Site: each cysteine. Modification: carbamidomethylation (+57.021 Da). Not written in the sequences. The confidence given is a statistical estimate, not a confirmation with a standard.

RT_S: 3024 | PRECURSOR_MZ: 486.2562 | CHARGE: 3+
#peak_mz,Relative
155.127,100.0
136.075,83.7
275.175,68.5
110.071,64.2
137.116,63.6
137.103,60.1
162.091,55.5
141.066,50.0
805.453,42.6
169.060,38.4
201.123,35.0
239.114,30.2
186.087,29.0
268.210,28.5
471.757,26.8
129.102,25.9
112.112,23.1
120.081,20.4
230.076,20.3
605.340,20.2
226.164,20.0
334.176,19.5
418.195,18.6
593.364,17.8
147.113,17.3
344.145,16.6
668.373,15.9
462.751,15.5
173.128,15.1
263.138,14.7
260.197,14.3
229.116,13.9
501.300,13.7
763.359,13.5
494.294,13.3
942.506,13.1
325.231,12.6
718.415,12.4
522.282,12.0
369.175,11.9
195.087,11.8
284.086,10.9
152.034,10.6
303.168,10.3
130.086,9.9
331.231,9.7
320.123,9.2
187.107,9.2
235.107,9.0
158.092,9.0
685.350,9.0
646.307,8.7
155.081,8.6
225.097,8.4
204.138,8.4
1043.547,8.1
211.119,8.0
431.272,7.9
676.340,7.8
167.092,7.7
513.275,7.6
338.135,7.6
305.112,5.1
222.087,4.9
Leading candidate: ANDLTHSLSSYLK[Label:13C(6)15N(2)]
Chance of being right: 99%
Other candidates: none found
Modifications: a heavy SILAC label on K13; Chemical formula: C57[13C]6H101N15[15N]2O22; Monoisotopic mass: 1455.7449 Da; Backbone bonds with an ion: 9 of 12; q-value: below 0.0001; Protein: Protein CMSS1 (CMSS1, Q9BQ75); Position in protein: 125-137; Organism: Homo sapiens; Measured neutral mass: 1455.747 Da
Peak labels:
110.071	immonium H
136.075	immonium Y
137.116	y1-18
155.127	y1
158.092	a2
169.060	b2-17
173.128	int SL-28
186.087	b2
201.123	int SL
211.119	int TH-28
225.097	int HS
229.116	int DL
230.076	int ND
239.114	int TH
268.210	y2
284.086	b3-17
303.168	y5^2
320.123	int SSY-18
338.135	int SSY
418.195	b8-17^2
431.272	y3
462.751	y8-18^2
471.757	y8^2
513.275	y9-18^2
522.282	y9^2
605.340	y5
718.415	y6
805.453	y7
942.506	y8
1043.547	y9

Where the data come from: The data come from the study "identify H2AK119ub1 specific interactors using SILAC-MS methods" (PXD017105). Sample source (organism): Homo sapiens. Digestion was done with trypsin. Instrument: Q Exactive; fragmentation: HCD.